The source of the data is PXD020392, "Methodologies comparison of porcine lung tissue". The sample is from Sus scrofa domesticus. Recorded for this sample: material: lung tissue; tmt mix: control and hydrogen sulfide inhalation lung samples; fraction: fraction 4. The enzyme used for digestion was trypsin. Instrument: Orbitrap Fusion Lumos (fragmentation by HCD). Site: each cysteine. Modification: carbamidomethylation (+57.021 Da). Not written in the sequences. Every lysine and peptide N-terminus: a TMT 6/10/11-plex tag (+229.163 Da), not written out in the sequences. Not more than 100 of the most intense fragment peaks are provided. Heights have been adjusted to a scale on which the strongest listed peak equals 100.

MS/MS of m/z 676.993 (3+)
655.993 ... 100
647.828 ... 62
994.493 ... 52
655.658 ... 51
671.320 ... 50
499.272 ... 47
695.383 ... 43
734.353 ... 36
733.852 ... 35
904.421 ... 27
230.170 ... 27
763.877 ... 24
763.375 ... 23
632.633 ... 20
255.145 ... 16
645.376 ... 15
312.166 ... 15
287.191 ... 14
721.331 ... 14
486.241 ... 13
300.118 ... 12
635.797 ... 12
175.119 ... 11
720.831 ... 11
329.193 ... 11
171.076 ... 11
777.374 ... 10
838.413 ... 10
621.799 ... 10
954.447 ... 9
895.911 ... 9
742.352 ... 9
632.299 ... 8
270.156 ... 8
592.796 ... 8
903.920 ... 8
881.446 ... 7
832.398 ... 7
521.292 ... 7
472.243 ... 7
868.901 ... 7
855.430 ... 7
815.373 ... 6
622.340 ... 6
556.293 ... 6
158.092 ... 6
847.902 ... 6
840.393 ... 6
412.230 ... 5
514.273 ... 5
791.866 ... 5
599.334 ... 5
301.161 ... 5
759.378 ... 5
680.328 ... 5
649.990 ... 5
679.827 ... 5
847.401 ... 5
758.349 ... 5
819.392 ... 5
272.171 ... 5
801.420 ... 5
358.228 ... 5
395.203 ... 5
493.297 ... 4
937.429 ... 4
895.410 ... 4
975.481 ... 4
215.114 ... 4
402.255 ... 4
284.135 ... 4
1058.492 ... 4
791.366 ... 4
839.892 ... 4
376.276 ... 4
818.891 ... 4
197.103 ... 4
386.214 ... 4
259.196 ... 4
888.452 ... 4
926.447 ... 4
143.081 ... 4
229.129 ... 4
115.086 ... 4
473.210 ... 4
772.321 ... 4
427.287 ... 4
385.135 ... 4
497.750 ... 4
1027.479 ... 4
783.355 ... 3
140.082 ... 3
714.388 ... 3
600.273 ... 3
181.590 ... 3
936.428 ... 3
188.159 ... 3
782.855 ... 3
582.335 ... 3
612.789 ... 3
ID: AGYTTDESSSSSLHTTR (very likely)
Modified residues: only the fixed ones
Theoretical neutral mass: 2027.9599 Da
Matched intensity: 13%
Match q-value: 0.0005
Observed mass: 2027.957 Da
Stretches of unproven order: A1-G2, T5-D6, E7-S8, S12-L13, H14-T16
Fragment annotation: 158.092 -> y(1)-17; 175.119 -> y(1); 230.170 -> cleaved tag; 358.228 -> b(2); 493.297 -> a(3); 514.273 -> y(4); 521.292 -> b(3); 622.340 -> b(4); 671.320 -> precursor-17(3+); 714.388 -> y(6); 801.420 -> y(7); 838.413 -> b(6); 888.452 -> y(8); 975.481 -> y(9)